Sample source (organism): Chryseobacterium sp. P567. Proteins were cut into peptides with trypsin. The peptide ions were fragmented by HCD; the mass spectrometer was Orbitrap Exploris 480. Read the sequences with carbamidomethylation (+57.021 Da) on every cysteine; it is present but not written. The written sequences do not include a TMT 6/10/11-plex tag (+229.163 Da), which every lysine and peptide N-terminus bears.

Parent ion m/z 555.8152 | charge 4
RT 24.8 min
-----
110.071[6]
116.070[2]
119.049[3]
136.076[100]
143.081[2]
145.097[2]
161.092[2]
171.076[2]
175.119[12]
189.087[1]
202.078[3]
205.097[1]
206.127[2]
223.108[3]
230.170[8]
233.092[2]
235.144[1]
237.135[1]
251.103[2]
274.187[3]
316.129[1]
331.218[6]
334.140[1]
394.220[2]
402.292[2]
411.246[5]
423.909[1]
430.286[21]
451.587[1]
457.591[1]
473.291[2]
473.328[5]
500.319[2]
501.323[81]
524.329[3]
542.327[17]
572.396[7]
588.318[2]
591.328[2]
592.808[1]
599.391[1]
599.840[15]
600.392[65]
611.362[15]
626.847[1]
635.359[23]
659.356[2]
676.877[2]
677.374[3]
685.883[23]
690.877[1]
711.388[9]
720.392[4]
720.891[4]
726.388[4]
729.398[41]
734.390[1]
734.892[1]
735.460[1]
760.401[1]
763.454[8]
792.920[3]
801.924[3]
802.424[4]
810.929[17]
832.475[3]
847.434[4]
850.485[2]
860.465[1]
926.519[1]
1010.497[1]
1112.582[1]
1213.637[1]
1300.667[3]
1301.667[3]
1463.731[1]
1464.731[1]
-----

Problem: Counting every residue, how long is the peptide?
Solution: Number of residues: 16.

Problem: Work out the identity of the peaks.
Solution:
m/z 175.119: y_1
m/z 274.187: y_2
m/z 411.246: y_3
m/z 206.127: y_3++
m/z 524.329: y_4
m/z 611.362: y_5
m/z 726.388: y_6
m/z 542.327: y_7++
m/z 599.840: y_8++
m/z 635.359: y_9++
m/z 423.909: y_9+++
m/z 685.883: y_10++
m/z 457.591: y_10+++
m/z 729.398: y_11++
m/z 810.929: y_12++
m/z 860.465: y_13++
m/z 331.218: b_1
m/z 430.286: b_2
m/z 501.323: b_3
m/z 600.392: b_4
m/z 763.454: b_5
m/z 850.485: b_6
m/z 394.220: y_3-NH3
m/z 591.328: y_8-NH3++
m/z 626.847: y_9-NH3++
m/z 676.877: y_10-H2O++
m/z 677.374: y_10-NH3++
m/z 720.392: y_11-H2O++
m/z 720.891: y_11-NH3++
m/z 801.924: y_12-H2O++
m/z 802.424: y_12-NH3++
m/z 832.475: b_6-H2O
m/z 402.292: a_2
m/z 473.328: a_3
m/z 572.396: a_4
m/z 735.460: a_5
m/z 161.092: internal-ST-CO
m/z 171.076: internal-ST-H2O
m/z 189.087: internal-ST
m/z 223.108: internal-YS-CO
m/z 233.092: internal-YS-H2O
m/z 237.135: internal-HV
m/z 251.103: internal-YS
m/z 473.291: internal-DK
m/z 588.318: internal-DKD
m/z 659.356: internal-ADKD
m/z 110.071: imm(H)
m/z 136.076: imm(Y)
m/z 230.170: whole tag

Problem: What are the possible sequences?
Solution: TVAVYSTADKDSLHVR
Conf.: very high, 99%

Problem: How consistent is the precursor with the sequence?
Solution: The error is +0.1 ppm relative to the theoretical m/z of 555.8152.

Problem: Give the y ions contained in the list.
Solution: y1, y2, y3, y4, y5, y6, y7, y8, y9, y10, y11, y12 and y13.